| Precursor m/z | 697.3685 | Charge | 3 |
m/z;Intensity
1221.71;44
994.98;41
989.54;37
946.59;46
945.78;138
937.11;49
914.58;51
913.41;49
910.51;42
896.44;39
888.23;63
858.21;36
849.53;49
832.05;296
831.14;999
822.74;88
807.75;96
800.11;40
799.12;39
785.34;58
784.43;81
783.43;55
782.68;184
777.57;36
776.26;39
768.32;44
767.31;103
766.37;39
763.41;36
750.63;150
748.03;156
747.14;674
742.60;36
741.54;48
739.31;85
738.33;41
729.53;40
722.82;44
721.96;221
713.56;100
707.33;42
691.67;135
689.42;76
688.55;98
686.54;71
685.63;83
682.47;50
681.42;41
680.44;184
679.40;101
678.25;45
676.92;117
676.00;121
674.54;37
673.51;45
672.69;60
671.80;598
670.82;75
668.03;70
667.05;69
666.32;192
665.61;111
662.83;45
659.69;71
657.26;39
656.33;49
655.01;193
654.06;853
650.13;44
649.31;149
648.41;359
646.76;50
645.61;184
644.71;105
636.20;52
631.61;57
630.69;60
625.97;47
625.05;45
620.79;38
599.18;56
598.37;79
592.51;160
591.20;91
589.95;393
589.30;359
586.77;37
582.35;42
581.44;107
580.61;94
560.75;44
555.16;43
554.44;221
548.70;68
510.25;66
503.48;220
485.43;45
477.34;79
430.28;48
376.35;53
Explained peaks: [(376.35, "y1"), (430.28, "b4"), (477.34, "y2"), (503.48, "y5 2+"), (554.44, "y11 3+"), (589.30, "y7 2+"), (591.20, "y3"), (592.51, "y12 3+"), (598.37, "b6"), (648.41, "y4"), (649.31, "y4 isotope"), (654.06, "y8 2+"), (691.67, "prec-H2O 3+"), (721.96, "b11 2+"), (747.14, "y9 2+"), (750.63, "b12 2+"), (782.68, "y10 2+"), (784.43, "b7"), (807.75, "b13 2+"), (831.14, "y11 2+"), (913.41, "b8"), (945.78, "y13 2+")]
Match: LSDNPAWEGDK[+229.1629]GNTK[+229.1629], 99%
PTMs: a TMT 6/10/11-plex tag on K11 and a TMT 6/10/11-plex tag on K15
Molecular formula: C85[13C]8H146N22[15N]2O30
Calculated monoisotopic mass: 2089.0846 Da
Error: -0.4 ppm
Intensity explained: 46%
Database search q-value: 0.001
From protein: Replication termination factor 2 (RTF2, Q9BY42)
Position in protein: 93-107
Neutral mass: 2089.084 Da

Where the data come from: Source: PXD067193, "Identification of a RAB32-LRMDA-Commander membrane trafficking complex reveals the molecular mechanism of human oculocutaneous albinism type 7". The material is from Homo sapiens. Sample conditions: material: GFP-trap pulldown from cultured cells; treatment: GFP-trap pull-down; method: TMT 10plex, high-pH fractionated, SPS-MS3, Proteome Discoverer result file. Digestion protease: trypsin. Note that fragmentation was by CID. Fragment tolerance: 0.5 m/z.